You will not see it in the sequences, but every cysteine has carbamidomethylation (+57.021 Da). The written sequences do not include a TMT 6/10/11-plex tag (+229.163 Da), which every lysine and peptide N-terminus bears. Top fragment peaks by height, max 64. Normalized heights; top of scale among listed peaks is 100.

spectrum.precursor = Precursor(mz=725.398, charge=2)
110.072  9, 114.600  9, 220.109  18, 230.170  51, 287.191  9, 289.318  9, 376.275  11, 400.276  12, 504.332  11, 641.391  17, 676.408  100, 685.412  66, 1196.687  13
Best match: GLS[+79.9663]LEHQK
Confidence: 99%
Chemical formula: C55[13C]8H107N14[15N]2O20P | Matched intensity: 66% | Cleavages seen: 5 of 7 | Protein: Protein MTSS 2 (Mtss2, Q6P9S0) | Location: 417-424 | Order not fixed by the main ion series: S3-E5
Assignments: 110.072: imm(H), 230.170: cleaved tag, 287.191: b1, 376.275: y1, 400.276: b2, 504.332: y2, 641.391: y3, 676.408: parent-H3PO4++

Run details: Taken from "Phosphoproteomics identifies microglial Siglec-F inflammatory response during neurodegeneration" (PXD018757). The sample derives from Mus musculus. The protease here was trypsin. Fragmentation method: HCD.